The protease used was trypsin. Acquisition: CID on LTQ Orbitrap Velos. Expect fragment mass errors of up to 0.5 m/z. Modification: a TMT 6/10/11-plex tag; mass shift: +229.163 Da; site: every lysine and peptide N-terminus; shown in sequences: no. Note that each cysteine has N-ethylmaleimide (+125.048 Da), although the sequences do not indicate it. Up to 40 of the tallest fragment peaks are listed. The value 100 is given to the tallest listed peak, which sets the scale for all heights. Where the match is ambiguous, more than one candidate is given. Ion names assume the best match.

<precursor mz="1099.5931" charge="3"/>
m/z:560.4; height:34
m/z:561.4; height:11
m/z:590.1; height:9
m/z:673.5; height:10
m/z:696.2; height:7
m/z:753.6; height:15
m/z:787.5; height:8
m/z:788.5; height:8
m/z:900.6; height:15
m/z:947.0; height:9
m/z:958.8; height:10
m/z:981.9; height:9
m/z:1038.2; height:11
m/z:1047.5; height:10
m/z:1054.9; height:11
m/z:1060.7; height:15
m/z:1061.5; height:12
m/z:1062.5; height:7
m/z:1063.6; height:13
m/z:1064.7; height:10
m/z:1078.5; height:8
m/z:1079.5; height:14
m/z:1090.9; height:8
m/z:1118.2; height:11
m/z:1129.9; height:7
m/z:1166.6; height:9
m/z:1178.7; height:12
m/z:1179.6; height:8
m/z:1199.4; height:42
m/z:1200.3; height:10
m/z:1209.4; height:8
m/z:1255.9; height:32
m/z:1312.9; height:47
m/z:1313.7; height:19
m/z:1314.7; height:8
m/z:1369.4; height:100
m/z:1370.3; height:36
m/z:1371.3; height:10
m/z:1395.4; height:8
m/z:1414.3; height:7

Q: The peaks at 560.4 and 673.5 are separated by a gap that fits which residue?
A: Gap 113.1: leucine or isoleucine (L/I), residue mass 113.1.

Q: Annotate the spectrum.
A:
560.4 → y3
673.5 → y4
787.5 → y5
900.6 → y6
1063.6 → y7
1395.4 → y20^2
1079.5 → b5
1178.7 → b6
590.1 → b6^2
696.2 → b8^2
753.6 → b9^2
947.0 → b13^2
1199.4 → b16^2
1255.9 → b17^2
1312.9 → b18^2
1369.4 → b19^2
561.4 → y3 13C
1064.7 → y7 13C
1179.6 → b6 13C

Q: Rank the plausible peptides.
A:
#1 YDKLTVPDDMAANCIYLNIPSK	99%

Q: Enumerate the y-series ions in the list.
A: y3, y4, y5, y6, y7 and y20.

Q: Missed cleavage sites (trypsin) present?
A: Missed cleavage count: 1; located after K3.

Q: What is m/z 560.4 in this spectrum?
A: Ion: y3. m/z: 560.4. Corresponds to the last 3 residues (PSK), charge 1+.

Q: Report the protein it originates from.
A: N(G),N(G)-dimethylarginine dimethylaminohydrolase 1 (Ddah1, Q9CWS0), residues 209 to 230.